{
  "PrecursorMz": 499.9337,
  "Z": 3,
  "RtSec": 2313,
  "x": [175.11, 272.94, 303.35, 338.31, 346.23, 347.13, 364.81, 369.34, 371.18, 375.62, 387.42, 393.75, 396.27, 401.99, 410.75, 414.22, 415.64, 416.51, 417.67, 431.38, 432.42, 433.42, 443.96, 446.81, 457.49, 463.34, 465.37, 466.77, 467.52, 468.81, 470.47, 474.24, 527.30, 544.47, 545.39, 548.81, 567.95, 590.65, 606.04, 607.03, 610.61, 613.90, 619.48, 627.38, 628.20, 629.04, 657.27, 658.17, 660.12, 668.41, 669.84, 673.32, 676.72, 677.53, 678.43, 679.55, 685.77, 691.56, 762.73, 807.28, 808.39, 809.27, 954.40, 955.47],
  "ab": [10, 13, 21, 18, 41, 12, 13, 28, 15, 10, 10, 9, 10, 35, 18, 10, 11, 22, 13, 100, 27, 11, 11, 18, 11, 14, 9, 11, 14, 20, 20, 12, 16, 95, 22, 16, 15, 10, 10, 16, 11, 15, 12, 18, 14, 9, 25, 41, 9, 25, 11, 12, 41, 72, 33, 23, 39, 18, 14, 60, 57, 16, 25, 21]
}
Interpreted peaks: y2 (303.35), y3 (431.38), y4 (544.47), y4²⁺ (272.94), y5 (691.56), y5²⁺ (346.23), y6²⁺ (410.75), y8²⁺ (548.81), y10²⁺ (677.53), b10²⁺ (676.72), y6-H2O²⁺ (401.99), y3+i (432.42), y4+i (545.39)
Peptide: [+57.0215]-STRFEEFLQRK, probability 85%; or something else, probability 15%
Formula: C66H104N20O20
Calculated mass: 1496.7736 Da
Precursor mass error: +3.8 ppm
Matched intensity: 37%
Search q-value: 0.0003
Protein match: 2-oxoglutarate dehydrogenase complex component E1 (Ogdh, Q60597)
Residues: 261-271
Taxon: Mus musculus
Neutral mass: 1496.779 Da
Order not fixed by the main ion series: T2-R3, F4-E5

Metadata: Organism: Mus musculus. Experimental condition: material: heart ventricle lysate. For digestion, trypsin was used. Instrument = LTQ Orbitrap Discovery; fragmentation = CID. Fragment m/z values are accurate only to about 0.5.